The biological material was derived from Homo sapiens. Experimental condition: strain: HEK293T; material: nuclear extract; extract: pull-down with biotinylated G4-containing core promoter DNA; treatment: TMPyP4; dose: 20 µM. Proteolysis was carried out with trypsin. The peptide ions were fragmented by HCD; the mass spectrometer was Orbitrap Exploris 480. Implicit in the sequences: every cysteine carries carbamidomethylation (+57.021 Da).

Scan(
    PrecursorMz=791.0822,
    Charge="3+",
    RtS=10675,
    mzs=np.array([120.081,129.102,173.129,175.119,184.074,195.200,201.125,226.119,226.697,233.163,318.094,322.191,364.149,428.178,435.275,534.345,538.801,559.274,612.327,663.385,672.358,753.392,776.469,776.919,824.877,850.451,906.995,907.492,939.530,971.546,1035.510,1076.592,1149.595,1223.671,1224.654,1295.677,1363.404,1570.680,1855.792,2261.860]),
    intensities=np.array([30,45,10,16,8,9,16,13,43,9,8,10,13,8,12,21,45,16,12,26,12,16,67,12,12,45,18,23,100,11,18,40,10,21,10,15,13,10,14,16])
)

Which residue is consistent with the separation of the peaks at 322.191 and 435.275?
The gap equals 113.084 and corresponds to leucine or isoleucine (L/I), which has a residue mass of 113.084.

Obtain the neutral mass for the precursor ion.
Multiplying (m/z − 1.00728) by 3 gives a neutral mass of 2370.225 Da.

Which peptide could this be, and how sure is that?
ISDDKIFTDIFHYLEVLFR
Match confidence: 0.99

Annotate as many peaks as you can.
939.530 = y(7); 776.469 = y(6); 850.451 = y(13)++; 538.801 = y(8)++; 1076.592 = y(8); 120.081 = immonium F; 663.385 = y(5); 907.492 = y(14)++ iso1; 534.345 = y(4); 1223.671 = y(9); 906.995 = y(14)++; 1035.510 = b(9); 201.125 = b(2); 753.392 = y(18)+++; 175.119 = y(1); 559.274 = b(5); 1295.677 = b(11); 435.275 = y(3); 672.358 = b(6); 612.327 = y(9)++; 776.919 = y(12)++; 173.129 = a(2); 322.191 = y(2); 318.094 = internal-SDD